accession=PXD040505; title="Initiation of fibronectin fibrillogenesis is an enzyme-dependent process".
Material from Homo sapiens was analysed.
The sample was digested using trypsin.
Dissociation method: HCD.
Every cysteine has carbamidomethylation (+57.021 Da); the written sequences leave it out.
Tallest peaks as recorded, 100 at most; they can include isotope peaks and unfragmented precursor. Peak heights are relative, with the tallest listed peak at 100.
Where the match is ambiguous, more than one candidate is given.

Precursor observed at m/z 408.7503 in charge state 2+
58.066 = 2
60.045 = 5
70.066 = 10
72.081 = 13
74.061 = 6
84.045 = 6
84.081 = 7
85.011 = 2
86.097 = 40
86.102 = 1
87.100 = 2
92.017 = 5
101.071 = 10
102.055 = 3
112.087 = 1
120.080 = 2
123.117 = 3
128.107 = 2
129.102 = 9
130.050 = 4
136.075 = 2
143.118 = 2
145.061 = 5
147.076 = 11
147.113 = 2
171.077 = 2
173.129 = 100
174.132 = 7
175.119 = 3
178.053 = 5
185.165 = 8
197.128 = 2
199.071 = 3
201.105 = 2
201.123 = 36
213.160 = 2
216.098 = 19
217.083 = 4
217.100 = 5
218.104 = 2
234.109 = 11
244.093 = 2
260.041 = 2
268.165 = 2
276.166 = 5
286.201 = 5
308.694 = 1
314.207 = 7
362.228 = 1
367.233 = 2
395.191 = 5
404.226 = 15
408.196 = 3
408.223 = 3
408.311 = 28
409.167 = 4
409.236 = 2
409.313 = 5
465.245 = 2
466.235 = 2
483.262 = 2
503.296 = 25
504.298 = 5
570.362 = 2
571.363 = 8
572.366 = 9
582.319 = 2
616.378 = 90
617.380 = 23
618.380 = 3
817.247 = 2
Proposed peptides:
1. TVLVQTR (0.95)
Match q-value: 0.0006 | From protein: Fibronectin (FN1, P02751) | Location: 405-411 | Organism: Homo sapiens | Termini: one end was not made by the enzyme | Residues whose order the peaks leave open: T1-V2
Peak labels:
175.119  y1
276.166  y2
404.226  y3
503.296  y4
616.378  y5
308.694  y5^2
201.123  b2
314.207  b3
74.061  a1
173.129  a2
185.165  int(VL-CO)
213.160  int(VL)
72.081  V immonium
84.045  Q-NH3 immonium
86.097  L/I immonium
101.071  Q immonium
112.087  R-NH3 immonium
87.100  L/I immonium iso1
174.132  a2 iso1
504.298  y4 iso1
617.380  y5 iso1
618.380  y5 iso2